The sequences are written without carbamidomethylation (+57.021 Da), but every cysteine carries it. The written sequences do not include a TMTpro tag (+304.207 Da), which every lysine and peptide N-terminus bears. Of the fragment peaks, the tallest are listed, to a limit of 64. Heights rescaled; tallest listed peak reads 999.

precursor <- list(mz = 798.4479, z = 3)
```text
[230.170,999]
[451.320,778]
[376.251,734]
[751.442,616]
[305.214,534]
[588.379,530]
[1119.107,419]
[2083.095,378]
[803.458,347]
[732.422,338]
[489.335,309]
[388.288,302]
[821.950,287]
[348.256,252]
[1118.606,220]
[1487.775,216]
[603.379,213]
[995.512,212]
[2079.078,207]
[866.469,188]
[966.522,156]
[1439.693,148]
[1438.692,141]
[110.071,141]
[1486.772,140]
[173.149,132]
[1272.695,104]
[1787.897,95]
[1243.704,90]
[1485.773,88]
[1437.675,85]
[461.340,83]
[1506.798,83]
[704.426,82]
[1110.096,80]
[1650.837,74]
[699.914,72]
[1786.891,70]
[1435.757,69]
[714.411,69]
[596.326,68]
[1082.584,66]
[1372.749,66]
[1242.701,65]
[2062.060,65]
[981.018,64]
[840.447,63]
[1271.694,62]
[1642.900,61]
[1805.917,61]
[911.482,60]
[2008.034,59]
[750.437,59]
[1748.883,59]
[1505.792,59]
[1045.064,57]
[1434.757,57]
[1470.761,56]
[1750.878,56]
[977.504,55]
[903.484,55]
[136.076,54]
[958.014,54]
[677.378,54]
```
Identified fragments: 110.07 is imm. H; 136.08 is imm. Y; 305.21 is cleaved tag; 348.26 is a1; 376.25 is b1; 451.32 is y1; 461.34 is a2; 489.34 is b2; 588.38 is y2; 603.38 is b3; 677.38 is internal KED; 699.91 is b7++; 704.43 is a4; 714.41 is y6++; 732.42 is b4; 751.44 is y3; 803.46 is b5; 821.95 is b9++; 840.45 is internal YKED; 866.47 is y4; 903.48 is b10++; 966.52 is b6; 977.50 is y5-H2O; 995.51 is y5; 1642.90 is b9
What it could be:
- AINEAYKEDYHK [99%]
Modifications: only the fixed ones; Elemental formula: C90[13C]21H172N20[15N]6O31; Calculated mass: 2392.3208 Da; Precursor mass error: +0.4 ppm; Explained intensity: 55%; Protein's organism: Homo sapiens; Stretches of unproven order: none

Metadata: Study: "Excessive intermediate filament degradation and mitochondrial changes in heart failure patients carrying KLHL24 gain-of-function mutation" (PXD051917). The biological source of the sample is Homo sapiens. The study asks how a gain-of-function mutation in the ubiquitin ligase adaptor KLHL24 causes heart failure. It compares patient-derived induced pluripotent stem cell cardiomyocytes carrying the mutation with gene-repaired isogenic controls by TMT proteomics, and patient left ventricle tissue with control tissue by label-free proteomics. The digest was prepared with trypsin. MS2 spectra: HCD, acquired on Orbitrap Exploris 480.